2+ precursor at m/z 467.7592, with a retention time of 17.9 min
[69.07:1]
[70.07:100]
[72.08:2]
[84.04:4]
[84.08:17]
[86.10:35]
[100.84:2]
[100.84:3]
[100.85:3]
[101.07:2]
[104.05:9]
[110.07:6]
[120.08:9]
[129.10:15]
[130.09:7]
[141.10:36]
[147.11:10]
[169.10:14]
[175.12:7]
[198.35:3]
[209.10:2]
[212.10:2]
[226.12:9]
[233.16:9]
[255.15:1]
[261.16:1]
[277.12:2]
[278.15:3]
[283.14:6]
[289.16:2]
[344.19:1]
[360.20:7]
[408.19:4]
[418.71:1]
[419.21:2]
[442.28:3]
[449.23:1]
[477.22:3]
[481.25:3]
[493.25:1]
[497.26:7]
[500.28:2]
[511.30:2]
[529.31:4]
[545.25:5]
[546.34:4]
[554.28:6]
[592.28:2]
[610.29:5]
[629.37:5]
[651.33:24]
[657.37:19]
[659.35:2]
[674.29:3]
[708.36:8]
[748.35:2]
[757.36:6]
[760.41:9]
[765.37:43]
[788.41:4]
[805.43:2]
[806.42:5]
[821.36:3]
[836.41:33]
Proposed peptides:
1. SRVVSQMK - 90%
Theoretical neutral mass: 933.5066 Da; Precursor error: -2.9 ppm; Backbone bonds with an ion: 4 of 7; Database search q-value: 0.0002; Observed mass: 933.504 Da; Residues whose order the peaks leave open: S1-V4
Fragment annotation: b6 (657.37), K-17 immonium (84.08), y1-18 (129.10), y1 (147.11), a7 (760.41), M immonium (104.05), y1-17 (130.09), a6 (629.37), Q-17 immonium (84.04), b7 (788.41), b5 (529.31), b4 (442.28), y2 (278.15), b5-18 (511.30), Q immonium (101.07), V immonium (72.08), y4 (493.25)
Further peaks fit a co-eluting peptide: IFEHNM[Oxidation]K, 2+, precursor 467.73. Ions: b2 (261.16), y3 (408.19), y4 (545.25), y5 (674.29), y6 (821.36)

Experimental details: The material is from Schistosoma mansoni. Recorded for this sample: material: esophageal fragment; time: adult, 45 days after mouse infection. The digestion used trypsin.